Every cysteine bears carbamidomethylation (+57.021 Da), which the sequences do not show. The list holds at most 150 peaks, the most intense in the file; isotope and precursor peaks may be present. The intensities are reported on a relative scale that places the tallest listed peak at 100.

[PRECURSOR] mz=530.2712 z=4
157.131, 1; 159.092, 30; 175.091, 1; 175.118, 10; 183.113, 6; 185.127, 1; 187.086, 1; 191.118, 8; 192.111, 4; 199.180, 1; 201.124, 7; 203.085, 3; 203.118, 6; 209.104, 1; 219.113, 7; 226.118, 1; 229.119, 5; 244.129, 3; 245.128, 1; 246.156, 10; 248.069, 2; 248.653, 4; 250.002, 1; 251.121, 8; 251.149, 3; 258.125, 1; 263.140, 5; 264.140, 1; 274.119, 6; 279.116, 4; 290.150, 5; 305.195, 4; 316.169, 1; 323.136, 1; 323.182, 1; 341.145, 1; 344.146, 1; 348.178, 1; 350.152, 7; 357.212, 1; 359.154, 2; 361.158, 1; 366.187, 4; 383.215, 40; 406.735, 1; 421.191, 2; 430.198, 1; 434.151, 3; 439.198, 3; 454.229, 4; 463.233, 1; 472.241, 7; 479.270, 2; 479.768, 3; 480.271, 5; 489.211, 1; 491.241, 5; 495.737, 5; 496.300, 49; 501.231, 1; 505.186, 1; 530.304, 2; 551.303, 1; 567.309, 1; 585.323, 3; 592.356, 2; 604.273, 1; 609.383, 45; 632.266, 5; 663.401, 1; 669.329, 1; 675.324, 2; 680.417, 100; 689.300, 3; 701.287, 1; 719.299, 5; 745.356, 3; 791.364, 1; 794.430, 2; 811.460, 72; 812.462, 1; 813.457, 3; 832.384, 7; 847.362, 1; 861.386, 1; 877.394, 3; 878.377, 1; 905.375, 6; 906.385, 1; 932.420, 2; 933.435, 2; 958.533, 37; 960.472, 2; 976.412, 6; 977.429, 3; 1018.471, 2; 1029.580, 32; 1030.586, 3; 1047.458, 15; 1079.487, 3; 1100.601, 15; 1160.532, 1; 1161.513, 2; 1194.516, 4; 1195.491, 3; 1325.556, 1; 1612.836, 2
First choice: IDDKLCSWAAFMALLHAR
Probability correct: 0.99
Mods: only the fixed ones
Molecular formula: C95H148N26O25S2
Monoisotopic mass: 2117.0550 Da
Matched intensity: 76%
Backbone bonds with an ion: 15 of 17
Observed mass: 2117.056 Da
Order not shown by the fragments: I1-D2
Fragment matches:
m/z 159.092: immonium W
m/z 175.091: MA-CO internal
m/z 175.118: y1
m/z 185.127: AL internal
m/z 191.118: AF-CO internal
m/z 192.111: y3 2+
m/z 201.124: a2
m/z 203.085: MA internal
m/z 209.104: HA internal
m/z 219.113: AF internal
m/z 229.119: b2
m/z 244.129: DK internal
m/z 246.156: y2
m/z 248.069: CS internal
m/z 248.653: y4 2+
m/z 251.121: FM-CO internal
m/z 251.149: LH internal
m/z 258.125: WA internal
m/z 274.119: LC internal
m/z 279.116: FM internal
m/z 290.150: AAF internal
m/z 305.195: y5 2+
m/z 316.169: MAL internal
m/z 344.146: b3
m/z 350.152: AFM internal
m/z 357.212: DKL internal
m/z 359.154: DDK internal
m/z 366.187: y3-NH3
m/z 383.215: y3
m/z 421.191: AAFM internal
m/z 434.151: CSW internal
m/z 454.229: b4-H2O
m/z 472.241: b4
m/z 479.270: y4-NH3
m/z 479.768: y8 2+
m/z 496.300: y4
m/z 505.186: CSWA internal
m/z 567.309: b5-H2O
m/z 585.323: b5
m/z 592.356: y5-NH3
m/z 609.383: y5
m/z 663.401: y6-NH3
m/z 680.417: y6
m/z 745.356: b6
m/z 794.430: y7-NH3
m/z 811.460: y7
m/z 812.462: y7 iso1
m/z 832.384: b7
m/z 958.533: y8
m/z 1018.471: b8
m/z 1100.601: y10
m/z 1160.532: b10

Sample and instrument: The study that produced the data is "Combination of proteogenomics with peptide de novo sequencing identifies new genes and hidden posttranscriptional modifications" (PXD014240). The biological material was derived from Sordaria macrospora. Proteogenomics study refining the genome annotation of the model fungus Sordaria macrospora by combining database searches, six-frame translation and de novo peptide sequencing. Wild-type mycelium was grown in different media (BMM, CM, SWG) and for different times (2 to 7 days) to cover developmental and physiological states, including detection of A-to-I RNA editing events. Proteins were cut into peptides with trypsin.